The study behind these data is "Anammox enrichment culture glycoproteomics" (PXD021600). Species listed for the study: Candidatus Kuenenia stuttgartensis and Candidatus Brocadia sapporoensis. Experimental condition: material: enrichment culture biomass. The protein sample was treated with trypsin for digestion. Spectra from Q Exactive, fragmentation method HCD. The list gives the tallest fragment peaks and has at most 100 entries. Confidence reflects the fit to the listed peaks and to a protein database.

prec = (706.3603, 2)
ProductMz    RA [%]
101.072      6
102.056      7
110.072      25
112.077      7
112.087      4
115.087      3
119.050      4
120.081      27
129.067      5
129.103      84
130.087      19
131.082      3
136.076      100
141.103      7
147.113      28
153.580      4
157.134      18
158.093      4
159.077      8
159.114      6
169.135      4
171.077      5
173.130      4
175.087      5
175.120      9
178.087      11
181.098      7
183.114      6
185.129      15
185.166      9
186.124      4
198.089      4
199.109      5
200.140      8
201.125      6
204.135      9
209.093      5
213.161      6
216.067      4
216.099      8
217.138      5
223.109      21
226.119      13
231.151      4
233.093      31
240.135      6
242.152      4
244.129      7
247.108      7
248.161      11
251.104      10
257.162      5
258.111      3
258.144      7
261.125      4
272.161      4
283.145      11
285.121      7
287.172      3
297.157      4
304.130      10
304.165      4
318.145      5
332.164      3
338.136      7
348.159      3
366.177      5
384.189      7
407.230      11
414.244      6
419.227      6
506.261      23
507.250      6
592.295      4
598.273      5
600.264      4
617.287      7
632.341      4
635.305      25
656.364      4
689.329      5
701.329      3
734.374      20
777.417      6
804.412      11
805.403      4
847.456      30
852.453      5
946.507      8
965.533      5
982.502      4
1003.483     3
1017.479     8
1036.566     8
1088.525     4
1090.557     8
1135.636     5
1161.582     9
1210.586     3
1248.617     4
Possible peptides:
- YSAGSVLVESGNTK: 0.99
Modified residues: none | Molecular formula: C60H98N16O23 | Theoretical neutral mass: 1410.6991 Da | Matched intensity: 48% | Protein's organism: Kuenenia stuttgartiensis | Order not shown by the fragments: Y1-S2, A3-V6, G11-N12
Explained peaks: 102.056 (immonium E), 129.103 (y1-H2O), 130.087 (y1-NH3), 136.076 (immonium Y), 147.113 (y1), 198.089 (SAG-H2O internal), 216.099 (SAG internal), 223.109 (a2), 226.119 (GSV-H2O internal), 233.093 (b2-H2O), 244.129 (GSV internal), 248.161 (y2), 251.104 (b2), 304.130 (b3-H2O), 419.227 (y4), 506.261 (y5), 617.287 (y6-H2O), 635.305 (y6), 734.374 (y7), 777.417 (b8), 847.456 (y8)